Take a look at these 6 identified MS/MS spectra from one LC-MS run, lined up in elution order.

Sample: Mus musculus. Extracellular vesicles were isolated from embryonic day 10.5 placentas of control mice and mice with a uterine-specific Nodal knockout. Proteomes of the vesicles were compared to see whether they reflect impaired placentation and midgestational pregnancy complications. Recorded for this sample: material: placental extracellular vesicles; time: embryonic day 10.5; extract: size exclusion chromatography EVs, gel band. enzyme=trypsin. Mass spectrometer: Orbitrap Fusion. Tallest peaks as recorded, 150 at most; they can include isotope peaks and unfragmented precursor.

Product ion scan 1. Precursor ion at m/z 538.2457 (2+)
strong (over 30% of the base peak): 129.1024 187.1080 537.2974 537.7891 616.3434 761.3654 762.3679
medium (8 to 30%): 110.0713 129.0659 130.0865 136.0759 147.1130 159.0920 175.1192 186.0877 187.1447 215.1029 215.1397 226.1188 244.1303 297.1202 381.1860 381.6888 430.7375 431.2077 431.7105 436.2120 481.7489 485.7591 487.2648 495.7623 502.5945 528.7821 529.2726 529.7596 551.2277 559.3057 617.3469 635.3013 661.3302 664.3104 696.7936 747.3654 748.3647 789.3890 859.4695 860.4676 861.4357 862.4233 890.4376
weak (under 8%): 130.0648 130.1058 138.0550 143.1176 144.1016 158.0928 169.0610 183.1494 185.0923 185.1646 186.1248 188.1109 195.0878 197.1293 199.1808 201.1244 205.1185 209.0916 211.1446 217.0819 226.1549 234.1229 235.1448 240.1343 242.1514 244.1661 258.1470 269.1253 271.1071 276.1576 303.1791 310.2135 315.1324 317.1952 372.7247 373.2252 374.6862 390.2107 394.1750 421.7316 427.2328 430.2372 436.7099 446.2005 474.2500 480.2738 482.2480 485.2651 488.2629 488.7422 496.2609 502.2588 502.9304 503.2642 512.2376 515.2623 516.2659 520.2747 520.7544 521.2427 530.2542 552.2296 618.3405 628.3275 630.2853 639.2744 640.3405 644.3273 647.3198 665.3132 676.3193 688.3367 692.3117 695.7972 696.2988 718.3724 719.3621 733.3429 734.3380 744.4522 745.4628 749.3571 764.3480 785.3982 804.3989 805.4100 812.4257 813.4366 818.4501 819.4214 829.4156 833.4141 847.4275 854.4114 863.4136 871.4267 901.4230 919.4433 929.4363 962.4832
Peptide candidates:
#1 EGQPIC[+58.0055]SQR [0.90]
Ions assigned: y1 at 175.1192 | y2 at 303.1791 | y3 at 390.2107 | y4 at 551.2277 | y5 at 664.3104 | y6 at 761.3654 | y6^2 at 381.1860 | b3 at 315.1324 | y1-NH3 at 158.0928 | y7-H2O^2 at 436.2120 | b2-H2O at 169.0610 | b3-H2O at 297.1202 | b4-H2O at 394.1750 | y6^2+i at 381.6888 | y7-H2O^2+i at 436.7099 | y4+i at 552.2296 | y5+i at 665.3132 | y6+i at 762.3679

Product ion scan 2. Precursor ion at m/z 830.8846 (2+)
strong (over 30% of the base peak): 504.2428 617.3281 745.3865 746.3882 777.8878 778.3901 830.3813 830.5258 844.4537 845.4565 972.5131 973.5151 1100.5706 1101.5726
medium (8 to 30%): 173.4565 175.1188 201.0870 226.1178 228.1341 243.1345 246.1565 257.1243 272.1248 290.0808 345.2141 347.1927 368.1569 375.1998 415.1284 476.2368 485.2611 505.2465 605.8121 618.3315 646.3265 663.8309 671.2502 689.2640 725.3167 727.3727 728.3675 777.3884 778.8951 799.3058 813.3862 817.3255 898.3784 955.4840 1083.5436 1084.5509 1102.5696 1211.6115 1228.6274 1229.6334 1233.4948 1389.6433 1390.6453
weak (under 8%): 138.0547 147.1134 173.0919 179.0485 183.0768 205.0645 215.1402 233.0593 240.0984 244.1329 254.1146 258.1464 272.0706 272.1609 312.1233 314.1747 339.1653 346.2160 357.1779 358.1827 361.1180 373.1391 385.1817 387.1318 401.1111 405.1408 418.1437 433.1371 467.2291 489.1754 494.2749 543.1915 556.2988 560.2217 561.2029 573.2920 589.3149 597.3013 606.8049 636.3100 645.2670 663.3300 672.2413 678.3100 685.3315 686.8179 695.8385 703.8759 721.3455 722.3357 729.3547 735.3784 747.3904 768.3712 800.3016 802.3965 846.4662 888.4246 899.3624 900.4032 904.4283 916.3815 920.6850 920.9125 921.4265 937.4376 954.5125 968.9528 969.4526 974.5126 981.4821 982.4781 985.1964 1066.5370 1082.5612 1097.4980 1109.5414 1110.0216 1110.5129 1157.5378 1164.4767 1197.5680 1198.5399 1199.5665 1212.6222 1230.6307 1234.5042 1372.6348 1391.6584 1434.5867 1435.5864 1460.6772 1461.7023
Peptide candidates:
#1 EAAC[+58.0055]QQQVQIEEAR [0.90]
Ions assigned: y1 at 175.1188 | y2 at 246.1565 | y3 at 375.1998 | y4 at 504.2428 | y5 at 617.3281 | y6 at 745.3865 | y7 at 844.4537 | y8 at 972.5131 | y9 at 1100.5706 | y10 at 1228.6274 | y11 at 1389.6433 | y12 at 1460.6772 | b2 at 201.0870 | b3 at 272.1248 | b4 at 433.1371 | b5 at 561.2029 | b6 at 689.2640 | b7 at 817.3255 | b8 at 916.3815 | b10 at 1157.5378 | y6-H2O at 727.3727 | y6-NH3 at 728.3675 | y8-H2O at 954.5125 | y8-NH3 at 955.4840 | y9-H2O at 1082.5612 | y9-NH3 at 1083.5436 | y10-NH3 at 1211.6115 | y10-H2O^2 at 605.8121 | y11-NH3 at 1372.6348 | y11-NH3^2 at 686.8179 | y12-NH3^2 at 722.3357 | b2-H2O at 183.0768 | b3-H2O at 254.1146 | b4-H2O at 415.1284 | b5-H2O at 543.1915 | b6-H2O at 671.2502 | b7-H2O at 799.3058 | b8-H2O at 898.3784 | b8-NH3 at 899.3624 | a2 at 173.0919 | a3 at 244.1329 | a4 at 405.1408 | int. AC[+58.0055]-CO at 205.0645 | int. IE-CO at 215.1402 | int. QV at 228.1341 | int. AC[+58.0055] at 233.0593 | int. IE at 243.1345 | int. QQ at 257.1243 | int. C[+58.0055]Q at 290.0808 | int. AC[+58.0055]Q at 361.1180 | int. QQQ at 385.1817 | int. C[+58.0055]QQ at 418.1437 | int. AC[+58.0055]QQ at 489.1754 | y4+i at 505.2465 | y5+i at 618.3315 | y6+i at 746.3882 | y6+2i at 747.3904 | b7-H2O+i at 800.3016 | y7+i at 845.4565 | y7+2i at 846.4662 | y8+i at 973.5151 | y8+2i at 974.5126 | y9-NH3+i at 1084.5509 | y9+i at 1101.5726 | y9+2i at 1102.5696 | y10-NH3+i at 1212.6222 | y10+i at 1229.6334 | y10+2i at 1230.6307 | y11+i at 1390.6453 | y11+2i at 1391.6584 | y12+i at 1461.7023

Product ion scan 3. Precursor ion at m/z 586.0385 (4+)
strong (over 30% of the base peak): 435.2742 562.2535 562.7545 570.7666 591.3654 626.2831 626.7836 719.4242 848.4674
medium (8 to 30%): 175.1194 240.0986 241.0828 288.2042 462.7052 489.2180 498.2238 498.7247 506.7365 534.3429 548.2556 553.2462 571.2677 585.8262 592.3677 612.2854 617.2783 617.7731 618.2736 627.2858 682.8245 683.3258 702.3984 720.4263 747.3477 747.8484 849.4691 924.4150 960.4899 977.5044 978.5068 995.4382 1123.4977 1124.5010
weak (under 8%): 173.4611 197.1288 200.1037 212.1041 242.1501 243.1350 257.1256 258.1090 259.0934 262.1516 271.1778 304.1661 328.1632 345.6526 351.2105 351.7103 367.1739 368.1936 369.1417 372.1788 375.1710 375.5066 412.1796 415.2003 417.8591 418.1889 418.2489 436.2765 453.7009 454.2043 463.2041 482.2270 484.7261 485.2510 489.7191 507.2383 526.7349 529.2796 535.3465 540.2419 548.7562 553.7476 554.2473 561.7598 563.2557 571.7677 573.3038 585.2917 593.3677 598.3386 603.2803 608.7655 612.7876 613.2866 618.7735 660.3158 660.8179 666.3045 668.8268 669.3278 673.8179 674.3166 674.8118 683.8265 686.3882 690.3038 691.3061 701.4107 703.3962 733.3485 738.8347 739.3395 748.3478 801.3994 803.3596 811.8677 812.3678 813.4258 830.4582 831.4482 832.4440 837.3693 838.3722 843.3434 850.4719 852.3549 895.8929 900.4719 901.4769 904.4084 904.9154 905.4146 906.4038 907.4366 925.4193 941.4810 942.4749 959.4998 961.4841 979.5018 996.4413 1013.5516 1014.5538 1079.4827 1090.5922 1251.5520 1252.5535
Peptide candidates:
#1 ATGHGEHFSAQQLEEQGVFLR [0.99]
Ions assigned: y1 at 175.1194 | y2 at 288.2042 | y3 at 435.2742 | y4 at 534.3429 | y5 at 591.3654 | y6 at 719.4242 | y7 at 848.4674 | y8 at 977.5044 | y9 at 1090.5922 | b4 at 367.1739 | b6 at 553.2462 | b7 at 690.3038 | b7^2 at 345.6526 | b8 at 837.3693 | b9^2 at 462.7052 | b10 at 995.4382 | b10^2 at 498.2238 | b11 at 1123.4977 | b11^2 at 562.2535 | b11^3 at 375.1710 | b12 at 1251.5520 | b12^2 at 626.2831 | b12^3 at 417.8591 | b13^2 at 682.8245 | b14^2 at 747.3477 | b15^2 at 811.8677 | b17^2 at 904.4084 | b17^3 at 603.2803 | y2-NH3 at 271.1778 | y3-NH3 at 418.2489 | y6-NH3 at 702.3984 | y7-H2O at 830.4582 | y7-NH3 at 831.4482 | y8-NH3 at 960.4899 | b3-H2O at 212.1041 | b9-H2O^2 at 453.7009 | b10-H2O^2 at 489.2180 | b12-H2O^2 at 617.2783 | b12-NH3^2 at 617.7731 | b13-H2O^2 at 673.8179 | b13-NH3^2 at 674.3166 | b14-NH3^2 at 738.8347 | b15-NH3^2 at 803.3596 | b17-NH3^2 at 895.8929 | int. AQ at 200.1037 | int. EQ-H2O at 240.0986 | int. EE-H2O at 241.0828 | int. QL at 242.1501 | int. LE at 243.1350 | int. QQ at 257.1256 | int. EQ at 258.1090 | int. EE at 259.0934 | int. GVF at 304.1661 | int. AQQ at 328.1632 | int. LEE at 372.1788 | int. SAQQ at 415.2003 | b11^3+i at 375.5066 | b12^3+i at 418.1889 | y3+i at 436.2765 | b9-H2O^2+i at 454.2043 | b9^2+i at 463.2041 | b10-H2O^2+i at 489.7191 | b10^2+i at 498.7247 | y4+i at 535.3465 | b6+i at 554.2473 | b11^2+i at 562.7545 | b11^2+2i at 563.2557 | y5+i at 592.3677 | y5+2i at 593.3677 | b12-NH3^2+i at 618.2736 | b12-NH3^2+2i at 618.7735 | b12^2+i at 626.7836 | b12^2+2i at 627.2858 | b13-NH3^2+i at 674.8118 | b13^2+i at 683.3258 | b13^2+2i at 683.8265 | b7+i at 691.3061 | y6-NH3+i at 703.3962 | y6+i at 720.4263 | b14-NH3^2+i at 739.3395 | b14^2+i at 747.8484 | b14^2+2i at 748.3478 | b15^2+i at 812.3678 | y7-NH3+i at 832.4440 | b8+i at 838.3722 | y7+i at 849.4691 | y7+2i at 850.4719 | b17^2+i at 904.9154 | b17^2+2i at 905.4146 | y8-NH3+i at 961.4841 | y8+i at 978.5068 | y8+2i at 979.5018 | b10+i at 996.4413 | b11+i at 1124.5010 | b12+i at 1252.5535

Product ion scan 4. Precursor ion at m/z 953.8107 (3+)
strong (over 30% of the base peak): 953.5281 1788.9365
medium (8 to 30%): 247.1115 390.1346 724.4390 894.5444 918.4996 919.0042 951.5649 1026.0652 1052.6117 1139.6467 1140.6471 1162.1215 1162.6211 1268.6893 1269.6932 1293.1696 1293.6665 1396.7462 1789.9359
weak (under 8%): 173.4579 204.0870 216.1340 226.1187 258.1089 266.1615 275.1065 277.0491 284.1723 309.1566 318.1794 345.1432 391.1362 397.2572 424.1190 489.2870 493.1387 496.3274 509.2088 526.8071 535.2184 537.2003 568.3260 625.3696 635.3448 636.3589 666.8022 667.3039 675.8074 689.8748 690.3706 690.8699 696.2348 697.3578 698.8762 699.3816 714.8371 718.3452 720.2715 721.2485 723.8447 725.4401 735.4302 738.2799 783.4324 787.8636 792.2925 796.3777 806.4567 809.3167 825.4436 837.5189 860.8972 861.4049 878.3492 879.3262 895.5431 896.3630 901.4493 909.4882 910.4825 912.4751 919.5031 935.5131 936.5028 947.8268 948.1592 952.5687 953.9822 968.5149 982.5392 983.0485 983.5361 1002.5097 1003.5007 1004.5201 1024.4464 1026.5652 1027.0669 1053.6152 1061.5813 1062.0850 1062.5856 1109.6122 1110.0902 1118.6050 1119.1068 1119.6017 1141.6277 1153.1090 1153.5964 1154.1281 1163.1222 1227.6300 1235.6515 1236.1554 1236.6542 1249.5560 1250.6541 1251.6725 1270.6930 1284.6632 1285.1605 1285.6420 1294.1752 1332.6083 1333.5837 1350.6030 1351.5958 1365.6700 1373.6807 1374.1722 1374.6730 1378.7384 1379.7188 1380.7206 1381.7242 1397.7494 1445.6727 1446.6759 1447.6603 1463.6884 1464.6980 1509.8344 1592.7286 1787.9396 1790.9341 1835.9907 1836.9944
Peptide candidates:
#1 IC[+58.0055]DFSNASKPQTIQESTGGIVEVLHK [0.90]
Ions assigned: y2 at 284.1723 | y3 at 397.2572 | y4 at 496.3274 | y5 at 625.3696 | y6 at 724.4390 | y7 at 837.5189 | y8 at 894.5444 | y9 at 951.5649 | y10 at 1052.6117 | y10^2 at 526.8071 | y11 at 1139.6467 | y12 at 1268.6893 | y13 at 1396.7462 | y13^2 at 698.8762 | y14 at 1509.8344 | y17 at 1835.9907 | y17^2 at 918.4996 | y18^2 at 982.5392 | y19^2 at 1026.0652 | y20^2 at 1061.5813 | y21^2 at 1118.6050 | y22^2 at 1162.1215 | y23^2 at 1235.6515 | y24^2 at 1293.1696 | y25^2 at 1373.6807 | b2 at 275.1065 | b3 at 390.1346 | b4 at 537.2003 | b6 at 738.2799 | b7 at 809.3167 | b9 at 1024.4464 | b11 at 1249.5560 | b12 at 1350.6030 | b12^2 at 675.8074 | b13 at 1463.6884 | b14^2 at 796.3777 | b15^2 at 860.8972 | y2-H2O at 266.1615 | y12-NH3 at 1251.6725 | y13-H2O at 1378.7384 | y13-NH3 at 1379.7188 | y13-H2O^2 at 689.8748 | y13-NH3^2 at 690.3706 | y17-H2O^2 at 909.4882 | y21-NH3^2 at 1110.0902 | y22-H2O^2 at 1153.1090 | y24-NH3^2 at 1284.6632 | b6-H2O at 720.2715 | b6-NH3 at 721.2485 | b7-NH3 at 792.2925 | b8-NH3 at 879.3262 | b12-NH3 at 1333.5837 | b12-H2O^2 at 666.8022 | b13-H2O at 1445.6727 | b14-NH3^2 at 787.8636 | a2 at 247.1115 | a4 at 509.2088 | int. SK at 216.1340 | int. PQ at 226.1187 | int. QE at 258.1089 | int. C[+58.0055]D at 277.0491 | int. QES at 345.1432 | int. C[+58.0055]DF at 424.1190 | int. PQTIQE at 697.3578 | b3+i at 391.1362 | b12-H2O^2+i at 667.3039 | y13-NH3^2+i at 690.8699 | y13^2+i at 699.3816 | y6+i at 725.4401 | b15^2+i at 861.4049 | y8+i at 895.5431 | y17^2+i at 919.0042 | y17^2+2i at 919.5031 | y9+i at 952.5687 | y18^2+i at 983.0485 | y18^2+2i at 983.5361 | y19^2+i at 1026.5652 | y19^2+2i at 1027.0669 | y10+i at 1053.6152 | y20^2+i at 1062.0850 | y20^2+2i at 1062.5856 | y21^2+i at 1119.1068 | y21^2+2i at 1119.6017 | y11+i at 1140.6471 | y22-H2O^2+i at 1153.5964 | y22^2+i at 1162.6211 | y22^2+2i at 1163.1222 | y23^2+i at 1236.1554 | y23^2+2i at 1236.6542 | y12+i at 1269.6932 | y12+2i at 1270.6930 | y24-NH3^2+i at 1285.1605 | y24-NH3^2+2i at 1285.6420 | y24^2+i at 1293.6665 | y24^2+2i at 1294.1752 | b12+i at 1351.5958 | y25^2+i at 1374.1722 | y25^2+2i at 1374.6730 | y13-NH3+i at 1380.7206 | y13-NH3+2i at 1381.7242 | y13+i at 1397.7494 | b13-H2O+i at 1446.6759 | b13-H2O+2i at 1447.6603 | b13+i at 1464.6980 | y17+i at 1836.9944

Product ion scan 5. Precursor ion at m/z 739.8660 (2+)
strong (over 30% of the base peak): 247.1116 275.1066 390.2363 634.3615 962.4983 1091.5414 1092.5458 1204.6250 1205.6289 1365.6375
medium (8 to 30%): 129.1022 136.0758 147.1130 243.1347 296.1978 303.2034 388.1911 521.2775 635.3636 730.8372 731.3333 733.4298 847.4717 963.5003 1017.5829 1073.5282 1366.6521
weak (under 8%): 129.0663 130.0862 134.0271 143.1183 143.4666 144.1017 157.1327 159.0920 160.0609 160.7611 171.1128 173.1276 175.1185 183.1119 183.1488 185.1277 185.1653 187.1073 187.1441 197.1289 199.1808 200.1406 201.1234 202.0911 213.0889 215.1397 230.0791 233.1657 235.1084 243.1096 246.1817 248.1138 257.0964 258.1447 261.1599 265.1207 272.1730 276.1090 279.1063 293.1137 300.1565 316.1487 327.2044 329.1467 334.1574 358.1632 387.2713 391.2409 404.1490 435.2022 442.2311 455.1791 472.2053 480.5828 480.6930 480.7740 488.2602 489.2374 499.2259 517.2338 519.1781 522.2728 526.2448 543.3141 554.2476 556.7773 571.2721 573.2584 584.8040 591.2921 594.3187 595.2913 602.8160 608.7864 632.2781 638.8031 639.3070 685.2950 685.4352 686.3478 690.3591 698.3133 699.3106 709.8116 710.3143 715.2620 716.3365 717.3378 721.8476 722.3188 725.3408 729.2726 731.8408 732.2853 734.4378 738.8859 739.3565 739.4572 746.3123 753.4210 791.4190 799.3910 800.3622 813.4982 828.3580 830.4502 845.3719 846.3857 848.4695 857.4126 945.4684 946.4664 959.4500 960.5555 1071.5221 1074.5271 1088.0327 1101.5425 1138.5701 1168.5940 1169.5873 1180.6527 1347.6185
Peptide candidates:
#1 IC[+58.0055]LEDNVLMSGVK [0.90]
Ions assigned: y1 at 147.1130 | y2 at 246.1817 | y3 at 303.2034 | y4 at 390.2363 | y5 at 521.2775 | y6 at 634.3615 | y7 at 733.4298 | y8 at 847.4717 | y9 at 962.4983 | y10 at 1091.5414 | y11 at 1204.6250 | y11^2 at 602.8160 | y12 at 1365.6375 | b2 at 275.1066 | b3 at 388.1911 | b4 at 517.2338 | b7 at 845.3719 | y1-H2O at 129.1022 | y1-NH3 at 130.0862 | y8-NH3 at 830.4502 | y9-NH3 at 945.4684 | y10-H2O at 1073.5282 | b2-H2O at 257.0964 | b4-H2O at 499.2259 | b6-NH3 at 729.2726 | a2 at 247.1116 | a4 at 489.2374 | int. LE-CO at 215.1397 | int. DN at 230.0791 | int. LE at 243.1347 | int. NVL at 327.2044 | int. DNV at 329.1467 | int. LED at 358.1632 | int. C[+58.0055]LE at 404.1490 | int. DNVL at 442.2311 | int. LEDN at 472.2053 | int. C[+58.0055]LED at 519.1781 | a2+i at 248.1138 | b2+i at 276.1090 | y4+i at 391.2409 | y5+i at 522.2728 | y6+i at 635.3636 | y7+i at 734.4378 | b7+i at 846.3857 | y8+i at 848.4695 | y9-NH3+i at 946.4664 | y9+i at 963.5003 | y10-H2O+i at 1074.5271 | y10+i at 1092.5458 | y11+i at 1205.6289 | y12+i at 1366.6521
Further peaks fit a co-eluting peptide: LGEYGFQNAILVR, 2+, precursor 740.40. Ions: b2 at 171.1128 | y1 at 175.1185 | b3 at 300.1565 | y3 at 387.2713 | y6 at 685.4352 | y7 at 813.4982 | y8 at 960.5555 | y9 at 1017.5829 | y10 at 1180.6527

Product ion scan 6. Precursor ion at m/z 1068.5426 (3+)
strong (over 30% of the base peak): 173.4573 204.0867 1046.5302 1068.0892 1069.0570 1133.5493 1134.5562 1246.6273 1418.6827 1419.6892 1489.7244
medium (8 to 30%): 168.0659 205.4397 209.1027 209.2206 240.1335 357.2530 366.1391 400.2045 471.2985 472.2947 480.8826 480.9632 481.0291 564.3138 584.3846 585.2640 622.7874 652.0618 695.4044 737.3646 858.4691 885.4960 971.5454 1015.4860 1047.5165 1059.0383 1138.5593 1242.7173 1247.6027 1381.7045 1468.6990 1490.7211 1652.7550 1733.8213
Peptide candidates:
#1 EKNPLLYLTGIQTDQAGDISC[+58.0055]TAEINPLK [0.90]
Ions assigned: y3 at 357.2530 | y4 at 471.2985 | y5 at 584.3846 | y8 at 885.4960 | y9 at 1046.5302 | y10 at 1133.5493 | y11 at 1246.6273 | y13 at 1418.6827 | y14 at 1489.7244 | b6 at 695.4044 | b7 at 858.4691 | b8 at 971.5454 | b11 at 1242.7173 | b2-H2O at 240.1335 | b5-H2O at 564.3138 | y4+i at 472.2947 | y9+i at 1047.5165 | y10+i at 1134.5562 | y13+i at 1419.6892 | y14+i at 1490.7211